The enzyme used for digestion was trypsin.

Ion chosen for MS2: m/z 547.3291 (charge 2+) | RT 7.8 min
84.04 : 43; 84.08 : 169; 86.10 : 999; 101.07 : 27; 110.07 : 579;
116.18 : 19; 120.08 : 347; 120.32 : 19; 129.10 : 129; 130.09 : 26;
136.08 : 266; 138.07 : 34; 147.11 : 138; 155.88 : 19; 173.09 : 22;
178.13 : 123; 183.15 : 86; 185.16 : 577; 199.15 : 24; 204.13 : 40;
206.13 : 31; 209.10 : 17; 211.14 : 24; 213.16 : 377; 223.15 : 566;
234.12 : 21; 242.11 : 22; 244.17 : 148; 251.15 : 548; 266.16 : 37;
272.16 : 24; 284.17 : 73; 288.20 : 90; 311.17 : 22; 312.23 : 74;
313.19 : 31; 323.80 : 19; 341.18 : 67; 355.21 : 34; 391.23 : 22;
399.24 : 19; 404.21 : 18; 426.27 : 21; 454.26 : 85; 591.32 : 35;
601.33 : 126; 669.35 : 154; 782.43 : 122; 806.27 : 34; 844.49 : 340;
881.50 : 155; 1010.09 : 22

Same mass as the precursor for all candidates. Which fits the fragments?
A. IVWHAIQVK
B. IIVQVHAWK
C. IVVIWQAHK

Pick C, IVVIWQAHK. b and y ions matched to peaks: 5 for A, 1 for B and 8 for C.

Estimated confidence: 99%
Explained peaks: y1 at 147.11, y2 at 284.17, y3 at 355.21, y5 at 669.35, y6 at 782.43, y7 at 881.50, b2 at 213.16, b3 at 312.23, y1-H2O at 129.10, y1-NH3 at 130.09, y2-H2O at 266.16, a2 at 185.16, internal VV at 199.15, internal AH at 209.10, internal VIW at 399.24, Q-NH3 immonium at 84.04, K-NH3 immonium at 84.08, L/I immonium at 86.10, Q immonium at 101.07, H immonium at 110.07